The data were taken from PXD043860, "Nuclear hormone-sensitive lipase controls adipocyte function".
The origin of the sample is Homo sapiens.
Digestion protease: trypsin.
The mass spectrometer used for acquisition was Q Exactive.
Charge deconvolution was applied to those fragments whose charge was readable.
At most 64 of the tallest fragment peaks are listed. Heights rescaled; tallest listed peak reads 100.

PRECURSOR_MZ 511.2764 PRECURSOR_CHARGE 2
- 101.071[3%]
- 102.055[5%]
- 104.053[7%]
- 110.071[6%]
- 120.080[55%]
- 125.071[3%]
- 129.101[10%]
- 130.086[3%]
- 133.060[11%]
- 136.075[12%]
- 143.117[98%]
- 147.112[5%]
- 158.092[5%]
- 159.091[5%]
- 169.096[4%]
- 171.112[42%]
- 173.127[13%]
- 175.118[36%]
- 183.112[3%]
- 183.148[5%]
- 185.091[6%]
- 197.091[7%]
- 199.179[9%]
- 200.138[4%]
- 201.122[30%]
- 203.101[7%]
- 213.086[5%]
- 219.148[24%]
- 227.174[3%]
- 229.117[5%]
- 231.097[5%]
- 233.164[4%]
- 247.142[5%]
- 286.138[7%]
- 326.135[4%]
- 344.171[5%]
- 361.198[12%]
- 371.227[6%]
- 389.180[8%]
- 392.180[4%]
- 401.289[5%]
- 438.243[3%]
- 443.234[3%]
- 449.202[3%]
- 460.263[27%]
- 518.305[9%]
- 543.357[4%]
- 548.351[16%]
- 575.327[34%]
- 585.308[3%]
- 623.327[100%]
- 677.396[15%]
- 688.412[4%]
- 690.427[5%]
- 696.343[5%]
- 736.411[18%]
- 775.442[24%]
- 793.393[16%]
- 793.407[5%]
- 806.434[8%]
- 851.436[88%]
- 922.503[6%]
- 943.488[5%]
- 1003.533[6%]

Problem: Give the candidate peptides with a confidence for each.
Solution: GLDIYVWR
Reliability: very high
Not ruled out: none

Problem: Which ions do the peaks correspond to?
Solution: immonium Y = 136.075 | a2 = 143.117 | y1-NH3 = 158.092 | immonium W = 159.091 | b2 = 171.112 | y1 = 175.118 | internal LD-CO = 201.122 | internal LD = 229.117 | b3 = 286.138 | y2-NH3 = 344.171 | y2 = 361.198 | internal DIY = 392.180 | y3-NH3 = 443.234 | y3 = 460.263 | y4 = 623.327 | y5 = 736.411 | y6 = 851.436

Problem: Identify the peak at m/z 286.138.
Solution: Ion b3 is the peak at m/z 286.138: the first 3 residues (GLD), charge 1+.

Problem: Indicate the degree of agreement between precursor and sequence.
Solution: Computed m/z 511.2769, giving -1.0 ppm error.

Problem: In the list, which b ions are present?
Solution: b2 and b3.

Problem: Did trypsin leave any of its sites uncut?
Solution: None.